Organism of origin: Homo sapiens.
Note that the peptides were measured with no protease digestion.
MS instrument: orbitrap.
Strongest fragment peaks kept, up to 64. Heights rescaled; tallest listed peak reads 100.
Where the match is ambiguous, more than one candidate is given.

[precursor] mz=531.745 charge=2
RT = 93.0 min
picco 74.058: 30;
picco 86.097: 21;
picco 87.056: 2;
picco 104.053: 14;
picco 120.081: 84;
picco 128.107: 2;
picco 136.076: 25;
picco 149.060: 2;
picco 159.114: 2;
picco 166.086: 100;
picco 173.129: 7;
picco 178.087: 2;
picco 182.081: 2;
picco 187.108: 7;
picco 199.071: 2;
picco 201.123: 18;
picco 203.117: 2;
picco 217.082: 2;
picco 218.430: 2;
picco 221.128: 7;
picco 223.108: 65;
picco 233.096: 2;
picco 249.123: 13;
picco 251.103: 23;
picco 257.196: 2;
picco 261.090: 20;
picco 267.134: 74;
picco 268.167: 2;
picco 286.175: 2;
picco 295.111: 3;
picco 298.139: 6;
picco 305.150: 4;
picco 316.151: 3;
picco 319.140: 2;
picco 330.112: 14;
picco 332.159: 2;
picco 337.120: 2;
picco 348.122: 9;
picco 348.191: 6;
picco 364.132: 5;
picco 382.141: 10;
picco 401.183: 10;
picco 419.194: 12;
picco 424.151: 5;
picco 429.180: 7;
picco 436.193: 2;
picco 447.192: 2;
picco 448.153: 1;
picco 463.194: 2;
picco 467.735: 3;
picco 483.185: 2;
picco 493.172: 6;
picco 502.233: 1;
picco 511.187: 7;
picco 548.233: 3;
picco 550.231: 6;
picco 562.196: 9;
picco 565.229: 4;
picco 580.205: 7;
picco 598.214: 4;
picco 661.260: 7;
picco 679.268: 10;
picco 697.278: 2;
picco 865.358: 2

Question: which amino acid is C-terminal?
It is phenylalanine (F).

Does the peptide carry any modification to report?
Nope.

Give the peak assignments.
166.09 y1
267.13 y2
251.10 b2
382.14 b3
511.19 b4
598.21 b5
697.28 b6
249.12 y2-H2O
348.19 y3-H2O
233.10 b2-H2O
364.13 b3-H2O
493.17 b4-H2O
580.21 b5-H2O
679.27 b6-H2O
223.11 a2
159.11 int SV-CO
173.13 int VT-CO
187.11 int SV
199.07 int ES-H2O
201.12 int VT
217.08 int ES
261.09 int ME
268.17 int SVV-H2O
286.18 int SVV
295.11 int YM
298.14 int ESV-H2O
316.15 int ESV
330.11 int MES-H2O
348.12 int MES
424.15 int YME
447.19 int MESV
104.05 imm(M)
120.08 imm(F)
136.08 imm(Y)

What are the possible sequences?
SYMESVVTF (0.99)